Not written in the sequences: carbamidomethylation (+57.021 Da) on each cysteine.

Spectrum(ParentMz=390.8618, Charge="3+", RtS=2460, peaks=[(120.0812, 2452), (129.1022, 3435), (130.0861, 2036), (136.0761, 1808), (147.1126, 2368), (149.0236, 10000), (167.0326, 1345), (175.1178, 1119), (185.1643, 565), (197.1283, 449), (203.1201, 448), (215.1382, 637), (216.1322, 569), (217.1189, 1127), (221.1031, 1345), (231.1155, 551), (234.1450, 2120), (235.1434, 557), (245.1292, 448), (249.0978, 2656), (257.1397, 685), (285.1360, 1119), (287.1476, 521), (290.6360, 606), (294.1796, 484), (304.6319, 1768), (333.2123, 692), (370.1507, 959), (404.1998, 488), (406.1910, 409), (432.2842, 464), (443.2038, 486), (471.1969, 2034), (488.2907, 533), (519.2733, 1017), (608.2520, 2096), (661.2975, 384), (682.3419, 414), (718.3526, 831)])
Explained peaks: Imm-F at 120.08; y1-H2O+ at 129.10; y1-NH3+ at 130.09; y1+ at 147.11; y2-H2O+ at 216.13; y2-NH3+ at 217.12; y2+ at 234.15; a2+ at 257.14; b2+ at 285.14; b5++ at 304.63; y3+ at 333.21; b6++ at 370.15; y4+ at 432.28; a4+ at 443.20; b4+ at 471.20; b5+ at 608.25
Peptide call: HFGEHMVVSK, 0.99
Mass error: -1.4 ppm; Intensity explained: 47%; Bonds covered: 7 of 9; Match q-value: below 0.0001; Protein match: Myb-binding protein 1A (Mybbp1a, O35821); Location: 330-339; Precursor neutral mass: 1169.564 Da

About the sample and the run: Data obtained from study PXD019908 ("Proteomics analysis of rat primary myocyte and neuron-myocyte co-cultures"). The sample comes from Rattus norvegicus. The study asks how sympathetic neurons affect cardiomyocyte network dynamics and conduction, using neonatal rat cardiomyocyte monocultures and sympathetic stellate neuron–cardiomyocyte co-cultures. Label-free proteomics compared co-cultures with myocyte monocultures. Only the co-culture runs are in this set. Protein cleavage by trypsin. The peptides were measured on Q Exactive.